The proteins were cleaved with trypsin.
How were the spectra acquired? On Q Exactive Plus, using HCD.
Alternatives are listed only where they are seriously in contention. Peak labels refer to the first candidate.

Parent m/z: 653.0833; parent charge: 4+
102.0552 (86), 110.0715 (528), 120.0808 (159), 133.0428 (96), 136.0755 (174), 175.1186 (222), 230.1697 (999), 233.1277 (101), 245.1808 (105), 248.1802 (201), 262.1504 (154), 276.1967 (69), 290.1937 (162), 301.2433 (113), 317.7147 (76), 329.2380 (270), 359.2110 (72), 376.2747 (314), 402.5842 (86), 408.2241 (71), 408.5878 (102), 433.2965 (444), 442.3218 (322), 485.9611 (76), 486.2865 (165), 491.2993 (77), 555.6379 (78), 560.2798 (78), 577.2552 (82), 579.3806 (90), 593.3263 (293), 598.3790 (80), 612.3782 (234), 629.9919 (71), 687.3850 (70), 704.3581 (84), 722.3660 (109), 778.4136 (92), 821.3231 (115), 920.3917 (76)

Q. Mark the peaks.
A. 376.2747 is y1 +K(tmt); 433.2965 is y2 +G; 593.3263 is y3 +C(cam); 722.3660 is y4 +E; 329.2380 is b1 +(tmt)-V; 442.3218 is b2 +I; 579.3806 is b3 +H; 290.1937 is b3²⁺; 612.3782 is b7²⁺; 408.5878 is b7³⁺; 629.9919 is b12³⁺; 704.3581 is y4-H2O; 301.2433 is a1; 102.0552 is imm. E; 110.0715 is imm. H; 133.0428 is imm. C(cam); 136.0755 is imm. Y; 230.1697 is cleaved tag

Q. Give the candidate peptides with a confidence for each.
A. (tmt)-VIHTGEK(tmt)PYEC(cam)DEC(cam)GK(tmt)
Confidence: firm, 99%

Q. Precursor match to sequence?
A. Theory gives m/z 653.0881; the error is then -7.4 ppm.

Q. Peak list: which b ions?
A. b1, b2, b3, b7 and b12.